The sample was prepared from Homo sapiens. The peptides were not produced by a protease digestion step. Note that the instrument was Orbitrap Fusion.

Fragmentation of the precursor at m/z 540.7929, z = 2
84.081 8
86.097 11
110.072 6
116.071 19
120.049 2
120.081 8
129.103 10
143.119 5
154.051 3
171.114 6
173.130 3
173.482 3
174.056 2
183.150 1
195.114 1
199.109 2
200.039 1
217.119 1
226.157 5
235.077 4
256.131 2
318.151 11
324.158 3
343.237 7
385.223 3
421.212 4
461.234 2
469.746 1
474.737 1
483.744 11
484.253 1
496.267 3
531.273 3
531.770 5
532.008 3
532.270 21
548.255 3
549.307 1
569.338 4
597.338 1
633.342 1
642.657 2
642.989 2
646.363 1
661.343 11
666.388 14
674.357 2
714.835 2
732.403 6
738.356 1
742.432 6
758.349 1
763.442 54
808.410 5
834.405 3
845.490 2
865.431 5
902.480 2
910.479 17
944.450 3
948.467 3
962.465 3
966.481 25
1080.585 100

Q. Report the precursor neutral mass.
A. 1079.571 Da, i.e. (m/z − 1.00728) × 2.

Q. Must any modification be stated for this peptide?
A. Yes, namely oxidation on M3.

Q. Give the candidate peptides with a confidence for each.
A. GLM(+15.99)PPPEPKV 99%

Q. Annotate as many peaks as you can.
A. 1080.585 [precursor]; 763.442 [y7]; 910.479 [y8]; 666.388 [y6]; 86.097 [L/I immonium]; 318.151 [b3]; 84.081 [K-NH3 immonium]; 343.237 [y3]; 171.114 [b2]; 143.119 [a2]; 421.212 [int(PPPE)]; 569.338 [y5]; 324.158 [int(PPE)]; 674.357 [b7-CH4SO]; 646.363 [int(PPPEPK)]; 549.307 [int(PPEPK)]; 738.356 [b7]

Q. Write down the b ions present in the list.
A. b2, b3 and b7.

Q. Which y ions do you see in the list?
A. y3, y5, y6, y7 and y8.

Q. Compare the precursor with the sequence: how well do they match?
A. Theory gives m/z 540.7915; the error is then +2.5 ppm.